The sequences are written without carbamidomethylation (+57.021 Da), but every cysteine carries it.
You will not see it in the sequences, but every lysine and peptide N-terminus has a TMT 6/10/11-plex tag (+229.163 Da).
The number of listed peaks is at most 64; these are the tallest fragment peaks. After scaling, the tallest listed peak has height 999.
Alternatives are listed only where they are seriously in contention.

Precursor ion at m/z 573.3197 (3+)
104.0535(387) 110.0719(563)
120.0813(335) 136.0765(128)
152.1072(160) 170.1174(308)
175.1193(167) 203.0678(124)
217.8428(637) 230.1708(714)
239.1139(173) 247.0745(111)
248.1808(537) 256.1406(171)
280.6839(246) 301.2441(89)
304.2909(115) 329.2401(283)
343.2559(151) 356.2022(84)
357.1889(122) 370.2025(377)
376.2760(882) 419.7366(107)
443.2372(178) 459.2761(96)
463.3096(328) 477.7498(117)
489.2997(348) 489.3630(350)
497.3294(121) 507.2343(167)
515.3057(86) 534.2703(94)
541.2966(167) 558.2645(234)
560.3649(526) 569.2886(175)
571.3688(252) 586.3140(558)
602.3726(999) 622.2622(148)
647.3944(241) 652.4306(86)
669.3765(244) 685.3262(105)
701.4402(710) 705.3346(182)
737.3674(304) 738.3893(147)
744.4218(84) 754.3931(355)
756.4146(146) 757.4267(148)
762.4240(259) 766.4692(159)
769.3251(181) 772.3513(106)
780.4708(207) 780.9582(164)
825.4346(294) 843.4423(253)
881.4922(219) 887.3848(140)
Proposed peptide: VPAGDSSLDSPSK
Conf.: near certain
Modifications: only the fixed ones; Molecular formula: C68[13C]8H126N16[15N]2O26; Calculated mass: 1716.9300 Da; Mass error: +4.2 ppm; Explained intensity: 29%; Backbone bonds with an ion: 10 of 12; Observed mass: 1716.937 Da; Residues whose order the peaks leave open: P2-A3, G4-D5
Fragment matches:
230.1708  tag ion
280.6839  y3 2+
301.2441  a1
329.2401  b1
376.2760  y1
463.3096  y2
497.3294  b3
560.3649  y3
647.3944  y4
669.3765  b5
738.3893  b6-H2O
744.4218  y5-H2O
756.4146  b6
762.4240  y5
825.4346  b7-H2O
843.4423  b7

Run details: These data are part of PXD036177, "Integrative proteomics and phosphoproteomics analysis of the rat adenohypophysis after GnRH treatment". The sample material stems from Rattus norvegicus. Adenohypophysis lysed in 8 M urea, reduced, alkylated, trypsin digested, TMT labelled, high-pH reverse-phase fractionated, IMAC phosphopeptide enrichment; EASY-nLC 1200 nanoLC coupled to Q Exactive HF-X, DDA, MaxQuant. For digestion, trypsin was used. Fragmentation was carried out by HCD.